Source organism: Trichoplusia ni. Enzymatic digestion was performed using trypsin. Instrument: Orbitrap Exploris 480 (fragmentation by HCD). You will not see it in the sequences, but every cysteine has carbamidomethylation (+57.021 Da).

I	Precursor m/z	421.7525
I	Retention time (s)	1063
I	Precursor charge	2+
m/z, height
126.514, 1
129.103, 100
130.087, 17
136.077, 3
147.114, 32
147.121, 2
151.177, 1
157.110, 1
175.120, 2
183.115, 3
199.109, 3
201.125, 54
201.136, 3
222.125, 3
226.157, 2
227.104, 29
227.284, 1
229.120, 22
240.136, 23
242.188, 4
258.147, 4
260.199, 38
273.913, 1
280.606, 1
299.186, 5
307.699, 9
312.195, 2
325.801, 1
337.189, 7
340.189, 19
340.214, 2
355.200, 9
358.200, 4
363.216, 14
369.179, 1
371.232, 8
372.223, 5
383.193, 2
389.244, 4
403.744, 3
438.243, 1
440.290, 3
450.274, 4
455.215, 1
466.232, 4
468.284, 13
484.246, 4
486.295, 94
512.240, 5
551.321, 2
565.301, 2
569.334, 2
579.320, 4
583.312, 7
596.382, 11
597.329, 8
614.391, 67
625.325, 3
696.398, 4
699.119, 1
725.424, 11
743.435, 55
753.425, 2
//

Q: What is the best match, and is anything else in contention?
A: VEKPEIK - confident, 99%

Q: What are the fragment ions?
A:
m/z 129.103: y1-H2O+
m/z 130.087: y1-NH3+
m/z 147.114: y1+
m/z 199.109: internal-PE-CO
m/z 201.125: a2+
m/z 226.157: internal-KP
m/z 227.104: internal-PE
m/z 229.120: b2+
m/z 240.136: internal-EK-H2O
m/z 242.188: y2-H2O+
m/z 258.147: internal-EK
m/z 260.199: y2+
m/z 299.186: y5-NH3++
m/z 307.699: y5++
m/z 337.189: internal-EKP-H2O
m/z 340.189: b3-NH3+
m/z 355.200: internal-EKP
m/z 363.216: y6-H2O++
m/z 371.232: y3-H2O+
m/z 372.223: y6++
m/z 389.244: y3+
m/z 468.284: y4-H2O+
m/z 484.246: internal-EKPE
m/z 486.295: y4+
m/z 565.301: b5-H2O+
m/z 583.312: b5+
m/z 596.382: y5-H2O+
m/z 614.391: y5+
m/z 696.398: b6+
m/z 725.424: y6-H2O+
m/z 743.435: y6+

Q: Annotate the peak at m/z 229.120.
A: m/z 229.120 = b2+; the first 2 residues (VE), charge 1+.

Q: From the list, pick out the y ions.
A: y1, y2, y3, y4, y5 and y6.

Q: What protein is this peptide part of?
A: Uncharacterized protein LOC113496134 (LOC113496134, A0A7E5VRY9), residues 839 to 845.

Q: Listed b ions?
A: b2, b5 and b6.